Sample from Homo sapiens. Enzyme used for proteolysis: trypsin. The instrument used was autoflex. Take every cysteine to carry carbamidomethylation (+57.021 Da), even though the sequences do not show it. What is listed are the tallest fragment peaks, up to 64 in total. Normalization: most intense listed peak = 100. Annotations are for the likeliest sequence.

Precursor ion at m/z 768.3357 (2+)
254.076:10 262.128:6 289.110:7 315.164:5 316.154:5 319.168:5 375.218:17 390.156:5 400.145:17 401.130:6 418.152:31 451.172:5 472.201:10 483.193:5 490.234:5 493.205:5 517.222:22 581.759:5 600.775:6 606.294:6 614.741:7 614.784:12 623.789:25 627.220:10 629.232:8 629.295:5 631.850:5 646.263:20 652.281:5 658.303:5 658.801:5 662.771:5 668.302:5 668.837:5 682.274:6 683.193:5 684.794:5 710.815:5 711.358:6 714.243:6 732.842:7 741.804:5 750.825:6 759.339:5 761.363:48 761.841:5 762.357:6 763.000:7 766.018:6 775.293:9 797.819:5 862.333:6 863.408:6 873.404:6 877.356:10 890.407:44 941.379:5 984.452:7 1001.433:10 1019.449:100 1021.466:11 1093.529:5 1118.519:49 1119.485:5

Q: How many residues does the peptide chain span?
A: Peptide length = 14 residues.

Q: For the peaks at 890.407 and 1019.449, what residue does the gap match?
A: Gap: 129.042 | Match: glutamate (E) | Residue mass: 129.043

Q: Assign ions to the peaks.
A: [(375.22, "y3 +LDK"), (761.36, "y7"), (890.41, "y8 +E"), (1019.45, "y9 +E"), (1118.52, "y10 +V"), (623.79, "y11^2 +Q"), (710.82, "y13^2 +SS"), (418.15, "b4"), (517.22, "b5 +V"), (646.26, "b6 +E"), (775.29, "b7 +E"), (1001.43, "y9-18"), (614.78, "y11-18^2"), (658.30, "y12-18^2"), (658.80, "y12-17^2"), (400.15, "b4-18"), (401.13, "b4-17"), (629.23, "b6-17"), (390.16, "a4"), (759.34, "precursor-18^2"), (315.16, "int(SQV)")]

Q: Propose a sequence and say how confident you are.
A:
1) DSSQVEEGDDVLDK [near certain]

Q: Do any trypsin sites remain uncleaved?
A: None.

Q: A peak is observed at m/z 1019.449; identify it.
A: m/z: 1019.449 | Ion: y9 | Description: the last 9 residues (EEGDDVLDK), charge 1+

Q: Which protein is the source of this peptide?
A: Ral GTPase-activating protein subunit alpha-2 (RALGAPA2, Q2PPJ7), residues 1509 to 1522.